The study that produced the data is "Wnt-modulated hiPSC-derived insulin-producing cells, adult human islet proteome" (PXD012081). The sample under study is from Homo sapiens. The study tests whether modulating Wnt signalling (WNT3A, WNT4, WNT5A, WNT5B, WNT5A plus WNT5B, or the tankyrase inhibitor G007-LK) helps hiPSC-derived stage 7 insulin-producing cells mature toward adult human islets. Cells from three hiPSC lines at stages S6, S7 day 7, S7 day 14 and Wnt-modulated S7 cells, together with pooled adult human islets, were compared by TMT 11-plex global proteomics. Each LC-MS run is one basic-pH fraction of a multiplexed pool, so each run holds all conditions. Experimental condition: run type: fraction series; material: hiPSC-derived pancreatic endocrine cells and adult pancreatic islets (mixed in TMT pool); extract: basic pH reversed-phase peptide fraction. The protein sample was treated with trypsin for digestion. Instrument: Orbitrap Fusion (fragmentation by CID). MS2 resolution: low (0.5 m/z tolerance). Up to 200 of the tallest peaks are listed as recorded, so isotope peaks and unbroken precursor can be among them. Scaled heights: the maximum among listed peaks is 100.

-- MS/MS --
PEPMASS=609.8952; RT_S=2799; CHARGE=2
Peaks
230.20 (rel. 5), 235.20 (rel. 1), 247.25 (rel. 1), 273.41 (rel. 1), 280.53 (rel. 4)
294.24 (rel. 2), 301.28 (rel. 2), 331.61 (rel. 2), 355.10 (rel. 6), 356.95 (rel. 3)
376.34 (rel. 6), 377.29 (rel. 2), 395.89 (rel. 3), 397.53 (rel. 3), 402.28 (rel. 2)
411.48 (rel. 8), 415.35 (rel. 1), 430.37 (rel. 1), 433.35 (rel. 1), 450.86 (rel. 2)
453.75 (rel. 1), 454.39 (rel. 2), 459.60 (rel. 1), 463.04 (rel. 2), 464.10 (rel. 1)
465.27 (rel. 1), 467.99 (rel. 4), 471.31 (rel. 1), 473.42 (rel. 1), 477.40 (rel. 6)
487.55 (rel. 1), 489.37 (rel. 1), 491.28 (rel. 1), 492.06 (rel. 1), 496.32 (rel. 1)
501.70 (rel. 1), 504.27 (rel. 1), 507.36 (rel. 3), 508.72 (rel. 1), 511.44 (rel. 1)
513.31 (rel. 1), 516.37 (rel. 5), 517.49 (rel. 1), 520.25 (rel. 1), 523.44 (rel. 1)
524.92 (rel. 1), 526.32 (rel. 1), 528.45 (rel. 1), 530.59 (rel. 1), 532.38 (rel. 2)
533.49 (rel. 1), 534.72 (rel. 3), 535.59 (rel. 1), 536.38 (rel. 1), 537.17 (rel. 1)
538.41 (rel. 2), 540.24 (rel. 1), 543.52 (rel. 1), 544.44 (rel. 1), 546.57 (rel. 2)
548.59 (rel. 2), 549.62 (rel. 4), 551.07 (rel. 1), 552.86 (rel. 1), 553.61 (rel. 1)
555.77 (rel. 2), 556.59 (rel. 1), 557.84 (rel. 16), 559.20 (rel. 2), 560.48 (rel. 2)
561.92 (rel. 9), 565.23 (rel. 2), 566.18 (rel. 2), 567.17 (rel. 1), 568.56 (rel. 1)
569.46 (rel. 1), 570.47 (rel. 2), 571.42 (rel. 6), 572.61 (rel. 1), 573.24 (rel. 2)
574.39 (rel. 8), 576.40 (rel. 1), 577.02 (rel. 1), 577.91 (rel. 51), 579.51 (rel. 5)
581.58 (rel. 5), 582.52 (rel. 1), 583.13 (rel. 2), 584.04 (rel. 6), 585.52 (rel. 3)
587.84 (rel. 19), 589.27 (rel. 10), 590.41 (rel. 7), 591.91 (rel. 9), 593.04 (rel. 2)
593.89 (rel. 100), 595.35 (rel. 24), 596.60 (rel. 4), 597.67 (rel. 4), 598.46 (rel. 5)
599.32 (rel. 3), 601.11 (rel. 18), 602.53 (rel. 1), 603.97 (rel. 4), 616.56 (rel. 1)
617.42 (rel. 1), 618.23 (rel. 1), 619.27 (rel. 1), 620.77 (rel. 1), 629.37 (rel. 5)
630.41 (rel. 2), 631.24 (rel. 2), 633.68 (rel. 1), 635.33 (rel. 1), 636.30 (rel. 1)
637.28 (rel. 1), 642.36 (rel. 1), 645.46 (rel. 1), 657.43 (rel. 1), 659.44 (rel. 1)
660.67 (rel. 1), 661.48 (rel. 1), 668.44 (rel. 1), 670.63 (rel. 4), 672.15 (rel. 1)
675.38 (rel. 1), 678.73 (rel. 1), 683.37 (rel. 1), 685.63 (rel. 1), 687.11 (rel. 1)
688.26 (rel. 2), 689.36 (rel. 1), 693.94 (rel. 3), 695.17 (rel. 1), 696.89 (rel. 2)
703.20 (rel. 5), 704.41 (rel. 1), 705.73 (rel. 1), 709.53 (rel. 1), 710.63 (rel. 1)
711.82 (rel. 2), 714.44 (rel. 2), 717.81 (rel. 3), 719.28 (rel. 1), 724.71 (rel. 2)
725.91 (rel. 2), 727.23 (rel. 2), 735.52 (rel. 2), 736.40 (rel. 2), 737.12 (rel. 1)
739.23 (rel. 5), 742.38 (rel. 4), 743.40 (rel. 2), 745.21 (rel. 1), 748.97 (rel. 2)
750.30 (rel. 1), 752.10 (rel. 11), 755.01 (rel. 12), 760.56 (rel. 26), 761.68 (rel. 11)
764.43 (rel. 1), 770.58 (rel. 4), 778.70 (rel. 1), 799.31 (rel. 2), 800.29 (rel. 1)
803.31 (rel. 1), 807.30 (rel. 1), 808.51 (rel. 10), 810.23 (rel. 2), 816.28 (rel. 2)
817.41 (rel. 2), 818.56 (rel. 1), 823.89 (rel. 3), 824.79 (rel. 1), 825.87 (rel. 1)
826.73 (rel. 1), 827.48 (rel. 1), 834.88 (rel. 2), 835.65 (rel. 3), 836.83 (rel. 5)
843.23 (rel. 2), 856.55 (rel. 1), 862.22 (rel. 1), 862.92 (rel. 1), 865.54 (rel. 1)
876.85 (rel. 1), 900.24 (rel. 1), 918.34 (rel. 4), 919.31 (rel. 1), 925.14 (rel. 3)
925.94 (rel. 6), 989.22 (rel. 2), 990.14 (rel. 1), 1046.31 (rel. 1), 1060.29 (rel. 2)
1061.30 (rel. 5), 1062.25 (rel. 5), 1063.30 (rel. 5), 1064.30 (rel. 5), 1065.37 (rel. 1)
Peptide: [+229.1629]-ATNLITK[+229.1629]
Estimated confidence: 90%
Calculated mass: 1217.7749 Da
Cleavages seen: 6 of 6
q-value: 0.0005
Protein match: Extracellular matrix organizing protein FRAS1 (FRAS1, Q86XX4)
Residues: 2458-2464
Organism: Homo sapiens
Precursor neutral mass: 1217.776 Da
Stretches of unproven order: none
Assignments: 301.28 [b1]; 376.34 [y1]; 377.29 [y1+i]; 402.28 [b2]; 477.40 [y2]; 516.37 [b3]; 517.49 [b3+i]; 601.11 [p-18^2]; 629.37 [b4]; 630.41 [b4+i]; 742.38 [b5]; 743.40 [b5+i]